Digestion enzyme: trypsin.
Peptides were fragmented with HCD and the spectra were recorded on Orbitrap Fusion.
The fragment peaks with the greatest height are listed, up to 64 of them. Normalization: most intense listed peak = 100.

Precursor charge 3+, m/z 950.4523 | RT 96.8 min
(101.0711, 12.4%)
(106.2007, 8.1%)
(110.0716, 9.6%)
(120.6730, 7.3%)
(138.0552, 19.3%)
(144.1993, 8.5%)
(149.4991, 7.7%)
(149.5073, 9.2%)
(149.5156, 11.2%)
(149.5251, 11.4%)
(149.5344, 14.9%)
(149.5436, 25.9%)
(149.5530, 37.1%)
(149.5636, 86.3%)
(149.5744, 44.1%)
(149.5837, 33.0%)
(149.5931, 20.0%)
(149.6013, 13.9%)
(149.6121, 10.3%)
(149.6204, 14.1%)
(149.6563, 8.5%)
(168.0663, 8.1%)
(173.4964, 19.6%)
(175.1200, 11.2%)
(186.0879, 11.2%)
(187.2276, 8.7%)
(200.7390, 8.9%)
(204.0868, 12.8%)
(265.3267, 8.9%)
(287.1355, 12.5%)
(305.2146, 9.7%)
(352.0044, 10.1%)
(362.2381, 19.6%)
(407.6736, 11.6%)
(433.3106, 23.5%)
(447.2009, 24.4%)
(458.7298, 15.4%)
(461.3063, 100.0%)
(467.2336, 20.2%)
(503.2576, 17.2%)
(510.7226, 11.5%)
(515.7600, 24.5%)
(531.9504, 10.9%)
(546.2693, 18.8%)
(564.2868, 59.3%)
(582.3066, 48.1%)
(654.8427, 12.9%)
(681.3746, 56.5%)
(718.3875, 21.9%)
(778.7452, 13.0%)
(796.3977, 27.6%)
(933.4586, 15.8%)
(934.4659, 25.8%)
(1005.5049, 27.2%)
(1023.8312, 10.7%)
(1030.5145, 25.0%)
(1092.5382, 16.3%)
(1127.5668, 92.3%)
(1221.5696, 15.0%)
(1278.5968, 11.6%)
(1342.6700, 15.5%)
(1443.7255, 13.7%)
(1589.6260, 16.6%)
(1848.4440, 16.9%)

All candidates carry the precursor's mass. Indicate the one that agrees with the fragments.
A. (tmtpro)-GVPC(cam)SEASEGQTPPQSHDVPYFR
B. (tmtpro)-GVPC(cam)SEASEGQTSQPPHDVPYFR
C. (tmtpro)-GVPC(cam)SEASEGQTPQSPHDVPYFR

The answer is B, (tmtpro)-GVPC(cam)SEASEGQTSQPPHDVPYFR.

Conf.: 99%
Fragment ions: 461.31 is b2, 1127.57 is y9, 564.29 is y9++, 681.37 is y5, 582.31 is y4, 796.40 is y6, 1005.50 is b7, 934.47 is b6, 1030.51 is y8, 515.76 is y8++, 447.20 is PPHD internal, 433.31 is a2, 718.39 is b4, 467.23 is y7++, 362.24 is b1, 546.27 is PPHDV internal, 1092.54 is b8, 933.46 is y7, 1342.67 is y11, 1221.57 is b9, 1443.73 is y12, 287.14 is GQT internal, 101.07 is imm Q, 1278.60 is b10, 186.09 is GQ internal, 175.12 is y1, 305.21 is cleaved tag, 110.07 is imm H